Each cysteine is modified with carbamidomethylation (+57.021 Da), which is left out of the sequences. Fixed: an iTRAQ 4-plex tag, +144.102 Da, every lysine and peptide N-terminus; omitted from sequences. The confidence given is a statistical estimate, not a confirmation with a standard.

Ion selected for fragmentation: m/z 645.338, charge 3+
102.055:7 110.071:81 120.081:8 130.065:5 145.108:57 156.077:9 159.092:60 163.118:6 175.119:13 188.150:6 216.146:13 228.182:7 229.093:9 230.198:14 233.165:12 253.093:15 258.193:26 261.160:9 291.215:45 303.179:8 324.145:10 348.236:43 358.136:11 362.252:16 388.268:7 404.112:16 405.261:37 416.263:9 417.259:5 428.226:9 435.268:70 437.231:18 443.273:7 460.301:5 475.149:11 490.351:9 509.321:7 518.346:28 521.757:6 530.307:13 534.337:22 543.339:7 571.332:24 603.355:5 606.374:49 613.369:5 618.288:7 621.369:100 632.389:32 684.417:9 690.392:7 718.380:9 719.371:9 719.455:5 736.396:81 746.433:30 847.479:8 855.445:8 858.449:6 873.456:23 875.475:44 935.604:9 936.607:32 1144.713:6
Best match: IFINNEWHN[Deamidated]SVSGK (near certain)
Modifications: deamidation on N9
Calculated mass: 1932.9937 Da
Intensity explained: 75%
Backbone bonds with an ion: 13 of 13
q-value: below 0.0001
Order not shown by the fragments: none
Marked peaks:
102.055 7 immonium E
110.071 81 immonium H
120.081 8 immonium F
130.065 5 unassigned
145.108 57 whole tag
156.077 9 unassigned
159.092 60 immonium W
163.118 6 unassigned
175.119 13 unassigned
188.150 6 unassigned
216.146 13 unassigned
228.182 7 unassigned
229.093 9 internal-NN
230.198 14 a1
233.165 12 internal-FI-CO
253.093 15 internal-HN[Deamidated]
258.193 26 b1
261.160 9 internal-FI
291.215 45 y1
303.179 8 unassigned
324.145 10 internal-WH
348.236 43 y2
358.136 11 internal-NNE
362.252 16 unassigned
388.268 7 unassigned
404.112 16 unassigned
405.261 37 b2
416.263 9 unassigned
417.259 5 y3-H2O
428.226 9 y7-H2O++
435.268 70 y3
437.231 18 y7++
443.273 7 unassigned
460.301 5 unassigned
475.149 11 unassigned
490.351 9 a3
509.321 7 unassigned
518.346 28 b3
521.757 6 y8-NH3++
530.307 13 unassigned
534.337 22 y4
543.339 7 unassigned
571.332 24 unassigned
603.355 5 y5-H2O
606.374 49 unassigned
613.369 5 unassigned
618.288 7 unassigned
621.369 100 y5
632.389 32 b4
684.417 9 unassigned
690.392 7 unassigned
718.380 9 y6-H2O
719.371 9 y6-NH3
719.455 5 unassigned
736.396 81 y6
746.433 30 b5
847.479 8 a6
855.445 8 y7-H2O
858.449 6 b6-NH3
873.456 23 y7
875.475 44 b6
935.604 9 unassigned
936.607 32 unassigned
1144.713 6 unassigned

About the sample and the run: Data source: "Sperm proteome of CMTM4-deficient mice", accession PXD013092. In terms of species, the sample is from Mus musculus. Recorded for this sample: material: sperm; itraq mix: Cmtm4 knockout and wild type. Proteins were cut into peptides with trypsin. Spectra from Q Exactive.